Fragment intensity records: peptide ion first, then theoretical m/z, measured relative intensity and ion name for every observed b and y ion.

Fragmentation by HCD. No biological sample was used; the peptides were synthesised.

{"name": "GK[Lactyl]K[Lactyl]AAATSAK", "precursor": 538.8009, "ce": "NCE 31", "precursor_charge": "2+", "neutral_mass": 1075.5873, "peak_list": [[147.11, 15.17, "y1"], [218.15, 10.88, "y2"], [258.14, 50.73, "b2"], [305.18, 14.00, "y3"], [336.19, 0.51, "b6++"], [406.23, 11.55, "y4"], [410.23, 11.41, "y8++"], [458.26, 32.37, "b3"], [477.27, 18.68, "y5"], [510.29, 11.49, "y9++"], [529.30, 5.25, "b4"], [548.30, 37.08, "y6"], [600.34, 3.16, "b5"], [619.34, 83.15, "y7"], [671.37, 0.85, "b6"], [772.42, 0.39, "b7"], [819.46, 100.00, "y8"], [859.45, 0.40, "b8"], [930.49, 0.78, "b9"]]}

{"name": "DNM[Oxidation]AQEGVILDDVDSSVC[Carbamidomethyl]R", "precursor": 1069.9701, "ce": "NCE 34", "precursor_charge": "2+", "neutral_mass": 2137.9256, "peak_list": [[175.12, 94.82, "y1"], [230.08, 31.40, "b2"], [377.11, 100.00, "b3"], [448.15, 23.91, "b4"], [1087.51, 40.43, "b10"]]}

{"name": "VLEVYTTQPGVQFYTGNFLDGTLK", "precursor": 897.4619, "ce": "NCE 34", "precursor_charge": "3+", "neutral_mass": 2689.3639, "peak_list": [[147.11, 19.47, "y1"], [213.16, 88.13, "b2"], [260.20, 16.74, "y2"], [342.20, 100.00, "b3"], [361.24, 8.78, "y3"], [418.27, 57.67, "y4"], [441.27, 25.00, "b4"], [533.28, 39.18, "y10++"], [533.29, 39.18, "y5"], [604.33, 10.60, "b5"], [646.38, 28.81, "y6"], [705.38, 9.92, "b6"], [793.45, 17.25, "y7"], [830.42, 5.94, "y15++"], [878.95, 15.26, "y16++"], [907.49, 18.70, "y8"], [934.49, 18.02, "b8"], [964.51, 71.09, "y9"], [1065.56, 80.27, "y10"], [1088.56, 5.53, "b10"], [1228.62, 62.79, "y11"], [1375.69, 40.80, "y12"], [1503.75, 14.66, "y13"], [1756.89, 8.87, "y16"]]}